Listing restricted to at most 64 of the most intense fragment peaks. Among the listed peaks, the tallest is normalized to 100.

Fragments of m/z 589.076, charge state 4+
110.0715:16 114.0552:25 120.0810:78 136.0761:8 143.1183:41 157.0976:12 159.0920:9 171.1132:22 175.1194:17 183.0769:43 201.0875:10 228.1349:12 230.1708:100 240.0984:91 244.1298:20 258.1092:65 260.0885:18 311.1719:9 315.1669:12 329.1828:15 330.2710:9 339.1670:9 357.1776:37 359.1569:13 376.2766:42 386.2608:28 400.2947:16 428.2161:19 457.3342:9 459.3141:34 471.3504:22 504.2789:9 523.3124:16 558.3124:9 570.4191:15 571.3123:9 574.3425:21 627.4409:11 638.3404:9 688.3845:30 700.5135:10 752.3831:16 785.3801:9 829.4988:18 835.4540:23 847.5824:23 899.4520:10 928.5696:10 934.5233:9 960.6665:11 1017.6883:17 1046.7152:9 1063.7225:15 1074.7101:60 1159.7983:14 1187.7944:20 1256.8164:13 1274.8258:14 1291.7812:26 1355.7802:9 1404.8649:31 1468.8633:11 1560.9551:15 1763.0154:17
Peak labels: cleaved tag at 230.1708, b3-H2O at 240.0984, imm(F) at 120.0810, b3 at 258.1092, b2-H2O at 183.0769, y1 at 376.2766, b4 at 357.1776, y2-CH4SO at 459.3141, y8-CH4SO at 1404.8649, y4-CH4SO at 688.3845, y7-CH4SO at 1291.7812, b1 at 114.0552, y5-CH4SO at 835.4540, y3-CH4SO at 574.3425, internal SGV at 244.1298, b5 at 428.2161, internal SDG at 260.0885, y12-CH4SO at 1763.0154, y4 at 752.3831, y2 at 523.3124, internal VIK[TMT6plex] at 570.4191, y10-CH4SO at 1560.9551, a4 at 329.1828, internal VSDG at 359.1569, internal SGVA at 315.1669, internal GVA at 228.1349, internal GVIK[TMT6plex] at 627.4409, y8 at 1468.8633, y5 at 899.4520, b2 at 201.0875, y6-CH4SO at 934.5233, b12 at 1355.7802, b4-H2O at 339.1670, y3 at 638.3404
Likeliest peptide: [Acetyl]-ASGVAVSDGVIK[TMT6plex]VFNDM[Oxidation]K[TMT6plex], probability 99%
PTMs: acetylation on the N-terminus, a TMT 6/10/11-plex tag on K12, oxidation on M17 and a TMT 6/10/11-plex tag on K18 | Share of listed intensity explained: 65% | Taxon: Homo sapiens | Precursor neutral mass: 2352.275 Da | Order not fixed by the main ion series: V6-V10, I11-K12

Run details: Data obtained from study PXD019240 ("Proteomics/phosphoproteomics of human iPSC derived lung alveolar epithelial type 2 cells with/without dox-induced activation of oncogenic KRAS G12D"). Origin (species): Homo sapiens. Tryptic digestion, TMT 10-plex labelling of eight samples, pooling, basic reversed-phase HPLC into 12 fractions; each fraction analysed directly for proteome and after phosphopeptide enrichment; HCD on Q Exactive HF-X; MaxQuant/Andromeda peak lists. Digestion: trypsin. MS/MS acquired on Q Exactive HF-X. Note that fragments of known charge are reported as if singly charged.